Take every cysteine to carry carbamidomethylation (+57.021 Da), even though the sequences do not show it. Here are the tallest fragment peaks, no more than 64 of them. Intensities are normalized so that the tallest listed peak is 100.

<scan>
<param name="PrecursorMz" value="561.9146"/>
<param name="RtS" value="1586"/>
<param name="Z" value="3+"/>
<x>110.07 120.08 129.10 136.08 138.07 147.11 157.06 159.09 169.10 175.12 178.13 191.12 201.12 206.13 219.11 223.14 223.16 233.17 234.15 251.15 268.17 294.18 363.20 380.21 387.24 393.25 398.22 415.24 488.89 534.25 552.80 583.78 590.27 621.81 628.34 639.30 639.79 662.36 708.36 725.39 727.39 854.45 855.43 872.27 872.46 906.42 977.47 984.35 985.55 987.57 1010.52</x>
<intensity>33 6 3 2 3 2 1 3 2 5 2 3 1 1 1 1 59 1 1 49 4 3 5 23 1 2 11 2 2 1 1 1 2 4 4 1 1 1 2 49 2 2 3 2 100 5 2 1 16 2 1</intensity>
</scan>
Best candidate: SDWEVKEEM(+15.99)DFPR 0.90
PTMs: oxidation on M9 | Elemental formula: C73H106N18O26S | Monoisotopic mass: 1682.7246 Da | Share of listed intensity explained: 5% | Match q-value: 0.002 | Observed mass: 1682.722 Da | Order taken from the database: S1-E4, K6-P12
Interpreted peaks:
y1 175.12
y8²⁺ 534.25
y9²⁺ 583.78
y10-H2O²⁺ 639.30
y10-NH3²⁺ 639.79
imm. F 120.08
imm. W 159.09

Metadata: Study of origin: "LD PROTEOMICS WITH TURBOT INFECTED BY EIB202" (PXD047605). Organism of origin: Scophthalmus maximus. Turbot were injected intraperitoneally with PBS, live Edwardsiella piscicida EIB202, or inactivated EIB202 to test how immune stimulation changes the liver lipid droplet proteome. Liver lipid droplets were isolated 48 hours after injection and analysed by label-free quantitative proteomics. Conditions of this sample: material: liver lipid droplets; time: 48 hours post-injection; treatment: PBS injection (control). Proteins were subjected to digestion with trypsin. Instrument = Q Exactive HF; fragmentation = HCD.